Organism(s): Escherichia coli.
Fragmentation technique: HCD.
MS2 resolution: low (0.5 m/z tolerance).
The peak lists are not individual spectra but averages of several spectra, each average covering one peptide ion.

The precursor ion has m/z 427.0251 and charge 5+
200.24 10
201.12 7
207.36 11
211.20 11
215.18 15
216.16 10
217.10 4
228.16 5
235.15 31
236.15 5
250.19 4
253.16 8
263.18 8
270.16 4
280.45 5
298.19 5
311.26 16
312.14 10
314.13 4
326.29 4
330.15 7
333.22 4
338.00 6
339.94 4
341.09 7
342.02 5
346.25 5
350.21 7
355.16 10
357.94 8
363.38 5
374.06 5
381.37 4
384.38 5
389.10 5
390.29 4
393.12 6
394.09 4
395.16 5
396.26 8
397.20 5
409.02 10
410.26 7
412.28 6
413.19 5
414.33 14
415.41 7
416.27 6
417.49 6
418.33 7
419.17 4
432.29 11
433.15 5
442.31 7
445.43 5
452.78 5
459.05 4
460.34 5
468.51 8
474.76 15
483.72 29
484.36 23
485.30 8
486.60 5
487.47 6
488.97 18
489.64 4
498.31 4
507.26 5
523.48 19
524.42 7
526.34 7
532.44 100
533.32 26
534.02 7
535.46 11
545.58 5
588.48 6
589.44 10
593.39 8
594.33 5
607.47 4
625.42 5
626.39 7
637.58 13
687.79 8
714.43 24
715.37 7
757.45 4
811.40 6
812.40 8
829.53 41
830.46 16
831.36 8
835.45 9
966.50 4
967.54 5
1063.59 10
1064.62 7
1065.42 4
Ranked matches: {"ITNITDVTPIPHN(+0.98)GC(+57.02)RPPK": "99%"}
Chemical formula: C92H151N27O29S | Calculated mass: 2130.0892 Da | Share of listed intensity explained: 34% | Bonds covered: 8 of 18 | Source protein: Small ribosomal subunit protein uS11 (rpsK, P0A7R9) | Protein positions: 107-125 | Species: Escherichia coli | Order not shown by the fragments: I1-T2, N3-I4, T5-V7, P9-I10, G14-K19
Explained peaks: b2 (215.18), b3-H2O (311.26), a4 (414.33), b4 (442.31), y8(2+) (483.72), y9(2+) (532.44), y11(2+) (637.58), y12(2+) (687.79), y6 (714.43), y6 13C (715.37), b7 (757.45), y7-NH3 (812.40), y7 (829.53), y7 13C (830.46), y8 (966.50), y9 (1063.59), y9 13C (1064.62)